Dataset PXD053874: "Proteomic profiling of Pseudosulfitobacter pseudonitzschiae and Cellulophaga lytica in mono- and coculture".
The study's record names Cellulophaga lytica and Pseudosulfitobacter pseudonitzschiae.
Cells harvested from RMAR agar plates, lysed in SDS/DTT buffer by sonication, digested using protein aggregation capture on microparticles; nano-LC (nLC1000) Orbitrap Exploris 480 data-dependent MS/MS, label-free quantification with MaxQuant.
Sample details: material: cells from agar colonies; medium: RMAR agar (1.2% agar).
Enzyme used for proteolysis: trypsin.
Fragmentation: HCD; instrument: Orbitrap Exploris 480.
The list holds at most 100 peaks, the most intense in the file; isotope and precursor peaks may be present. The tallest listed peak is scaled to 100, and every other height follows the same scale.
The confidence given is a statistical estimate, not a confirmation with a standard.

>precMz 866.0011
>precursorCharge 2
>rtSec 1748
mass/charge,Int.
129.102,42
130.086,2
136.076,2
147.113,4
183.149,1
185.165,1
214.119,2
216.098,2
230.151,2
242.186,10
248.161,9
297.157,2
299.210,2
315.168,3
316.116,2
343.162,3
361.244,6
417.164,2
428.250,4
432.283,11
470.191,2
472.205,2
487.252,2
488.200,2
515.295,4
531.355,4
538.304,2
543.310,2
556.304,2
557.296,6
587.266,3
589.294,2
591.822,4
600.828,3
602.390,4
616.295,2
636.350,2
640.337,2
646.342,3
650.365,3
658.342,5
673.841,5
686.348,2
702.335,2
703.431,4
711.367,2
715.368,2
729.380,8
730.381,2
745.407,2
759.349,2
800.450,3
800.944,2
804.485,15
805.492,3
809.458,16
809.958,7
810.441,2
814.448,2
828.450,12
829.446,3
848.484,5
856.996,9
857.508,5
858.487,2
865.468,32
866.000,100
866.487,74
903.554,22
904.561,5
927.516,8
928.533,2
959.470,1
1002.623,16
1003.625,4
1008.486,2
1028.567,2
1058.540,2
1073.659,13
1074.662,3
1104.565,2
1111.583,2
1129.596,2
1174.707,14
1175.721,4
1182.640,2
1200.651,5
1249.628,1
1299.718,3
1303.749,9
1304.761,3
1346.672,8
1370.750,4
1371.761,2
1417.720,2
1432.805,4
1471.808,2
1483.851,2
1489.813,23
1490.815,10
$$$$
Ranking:
- LKGEETAVVTTAVALTK - very high, 99%
PTMs: none
Formula: C76H135N19O26
Matched intensity: 71%
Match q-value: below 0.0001
Source protein: ATP synthase subunit delta (atpH, F0RHV4)
Observed mass: 1729.988 Da
Order not shown by the fragments: none
Annotation:
  129.102 y1-H2O
  130.086 y1-NH3
  147.113 y1
  230.151 y2-H2O
  242.186 b2
  248.161 y2
  297.157 int. KGE-H2O
  299.210 b3
  315.168 int. KGE
  316.116 int. GEE
  361.244 y3
  417.164 int. GEET
  428.250 b4
  432.283 y4
  531.355 y5
  556.304 b11-H2O^2
  557.296 b5
  591.822 b12-H2O^2
  600.828 b12^2
  602.390 y6
  640.337 b6-H2O
  650.365 b13^2
  658.342 b6
  703.431 y7
  711.367 b7-H2O
  729.380 b7
  730.381 b7+i
  745.407 y15^2
  800.450 y16-H2O^2
  804.485 y8
  805.492 y8+i
  809.458 y16^2
  809.958 y16^2+i
  810.441 b8-H2O
  828.450 b8
  829.446 b8+i
  856.996 precursor-H2O^2
  866.000 precursor^2
  903.554 y9
  904.561 y9+i
  927.516 b9
  1002.623 y10
  1003.625 y10+i
  1028.567 b10
  1073.659 y11
  1074.662 y11+i
  1174.707 y12
  1182.640 b12-H2O
  1200.651 b12
  1299.718 b13
  1303.749 y13
  1304.761 y13+i
  1370.750 b14
  1371.761 b14+i
  1432.805 y14
  1471.808 y15-H2O
  1483.851 b15
  1489.813 y15
  1490.815 y15+i